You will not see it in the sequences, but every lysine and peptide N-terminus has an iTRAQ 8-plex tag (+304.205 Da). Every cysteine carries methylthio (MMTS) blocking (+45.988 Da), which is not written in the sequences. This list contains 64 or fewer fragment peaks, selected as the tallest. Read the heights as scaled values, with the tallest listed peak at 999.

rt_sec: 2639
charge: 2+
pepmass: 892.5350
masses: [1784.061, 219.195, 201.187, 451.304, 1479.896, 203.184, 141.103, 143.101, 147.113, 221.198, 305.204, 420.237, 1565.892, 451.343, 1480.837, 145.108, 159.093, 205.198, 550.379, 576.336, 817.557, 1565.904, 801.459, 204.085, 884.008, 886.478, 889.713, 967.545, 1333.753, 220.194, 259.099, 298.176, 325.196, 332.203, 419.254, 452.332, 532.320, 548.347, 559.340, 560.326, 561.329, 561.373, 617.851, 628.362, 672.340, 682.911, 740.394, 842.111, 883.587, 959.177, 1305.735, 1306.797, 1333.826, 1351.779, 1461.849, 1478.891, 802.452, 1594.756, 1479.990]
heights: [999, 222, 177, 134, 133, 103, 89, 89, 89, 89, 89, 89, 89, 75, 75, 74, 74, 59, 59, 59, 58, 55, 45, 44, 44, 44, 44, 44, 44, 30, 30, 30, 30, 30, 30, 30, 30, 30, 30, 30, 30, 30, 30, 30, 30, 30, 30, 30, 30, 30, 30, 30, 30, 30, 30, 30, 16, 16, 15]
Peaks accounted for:
1784.061  parent
420.237  b1
550.379  y2
576.336  b2
817.557  y5
884.008  parent-NH3++
967.545  b5
1333.753  b9
548.347  a2
617.851  b8++
682.911  y9++
802.452  b4-H2O
Assignment: DRPFFPGLVK [90%]
Molecular formula: C71[13C]14H134N20[15N]2O19
Monoisotopic mass: 1783.0606 Da
Backbone bonds with an ion: 5 of 9
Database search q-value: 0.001
Measured neutral mass: 1783.055 Da
Order not fixed by the main ion series: P3-F5, P6-L8

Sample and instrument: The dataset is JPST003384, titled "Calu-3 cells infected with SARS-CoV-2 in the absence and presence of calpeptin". The sample is from Homo sapiens. Protein digestion was performed with trypsin. Analysis was carried out on TripleTOF 5600.